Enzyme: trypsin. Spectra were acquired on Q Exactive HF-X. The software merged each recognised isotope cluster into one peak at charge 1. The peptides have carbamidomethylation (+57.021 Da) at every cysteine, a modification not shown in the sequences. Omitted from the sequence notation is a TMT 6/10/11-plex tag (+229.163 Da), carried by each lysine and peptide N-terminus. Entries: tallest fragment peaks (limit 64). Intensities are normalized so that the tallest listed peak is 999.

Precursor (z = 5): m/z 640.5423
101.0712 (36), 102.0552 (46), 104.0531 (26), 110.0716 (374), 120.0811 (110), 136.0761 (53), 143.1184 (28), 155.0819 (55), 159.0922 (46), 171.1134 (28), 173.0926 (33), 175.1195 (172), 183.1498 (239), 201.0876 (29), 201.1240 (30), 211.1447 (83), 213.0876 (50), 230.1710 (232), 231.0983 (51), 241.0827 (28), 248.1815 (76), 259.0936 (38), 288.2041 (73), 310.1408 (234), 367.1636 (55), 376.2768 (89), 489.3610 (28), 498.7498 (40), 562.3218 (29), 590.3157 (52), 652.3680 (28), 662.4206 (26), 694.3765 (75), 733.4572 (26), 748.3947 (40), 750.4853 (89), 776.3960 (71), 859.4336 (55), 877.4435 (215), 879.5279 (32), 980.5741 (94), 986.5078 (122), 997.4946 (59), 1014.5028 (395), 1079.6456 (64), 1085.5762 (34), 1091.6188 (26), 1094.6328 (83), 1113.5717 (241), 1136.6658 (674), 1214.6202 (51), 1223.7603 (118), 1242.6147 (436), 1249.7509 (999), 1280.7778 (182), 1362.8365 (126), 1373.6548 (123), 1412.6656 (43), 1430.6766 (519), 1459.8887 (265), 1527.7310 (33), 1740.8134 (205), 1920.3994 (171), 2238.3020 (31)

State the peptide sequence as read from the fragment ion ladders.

The precursor at m/z 640.5423, charge 5+, has a neutral mass of 3197.675 Da.

Take water plus a proton (19.018) as the start and read the y series from the C-terminus:
y1 175.1195: +156.1017 = R
y? 750.4853: +575.3658 = residues left unassigned
y? 879.5279: +129.0426 = E
y? 980.5741: +101.0462 = T
y? 1079.6456: +99.0715 = V
y? 1136.6658: +57.0202 = G
y? 1249.7509: +113.0851 = L/I
y? 1362.8365: +113.0856 = L/I
y? 1459.8887: +97.0522 = P
Beyond the last y ion, up to the whole peptide (MH+): 1738.79 = residues left unassigned

Take a proton (1.007) as the start and read the b series from the N-terminus:
b? 590.3157: +589.3084 = residues left unassigned
b? 776.3960: +186.0803 = W
b? 877.4435: +101.0475 = T
b? 1014.5028: +137.0593 = H
b? 1113.5717: +99.0689 = V
b? 1242.6147: +129.0430 = E
b? 1373.6548: +131.0401 = M
b? 1430.6766: +57.0218 = G
b? 1527.7310: +97.0544 = P

Across the two ladders, b 1527.7310 to the complement of y 1459.8887: 212.07 = a gap, perhaps D + P

Reading, N- to C-terminus: <gap 589.3084>WTHVEMGP<gap 212.07>PLLGVTE<gap 575.3658>R (unresolved stretches are given as masses). Read L as L or I.

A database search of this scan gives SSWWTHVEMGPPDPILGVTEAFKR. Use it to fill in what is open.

(+229.16)-SSW weighs 589.306, for the gap of 589.3084.
PD weighs 212.080, for the gap of 212.07.
AFK(+229.16) weighs 575.363, for the gap of 575.3658.
The peptide's calculated mass is 3197.674 Da.

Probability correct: 99%
Fragment annotation: 1249.75 (y9), 1136.67 (y8), 1430.68 (b10), 1242.61 (b8), 1014.50 (b6), 110.07 (H immonium), 1459.89 (y11), 1113.57 (b7), 183.15 (internal-PI-CO), 310.14 (internal-PPD), 230.17 (whole tag), 877.44 (b5), 175.12 (y1), 1362.84 (y10), 1373.65 (b9), 986.51 (a6), 120.08 (F immonium), 980.57 (y6), 750.49 (y4), 211.14 (internal-PI), 776.40 (b4), 1079.65 (y7), 155.08 (internal-GP), 367.16 (internal-GPPD), 859.43 (b5-H2O), 590.32 (b3), 231.10 (internal-TE), 1214.62 (a8), 213.09 (internal-PD), 159.09 (W immonium), 102.06 (E immonium), 1412.67 (b10-H2O), 498.75 (b6-H2O++), 1085.58 (a7), 1527.73 (b11), 173.09 (internal-EA-CO), 879.53 (y5), 201.12 (internal-VT), 562.32 (a3), 201.09 (internal-EA), 171.11 (internal-LG), 143.12 (internal-LG-CO), 733.46 (y4-NH3), 104.05 (M immonium), 662.42 (y3-NH3)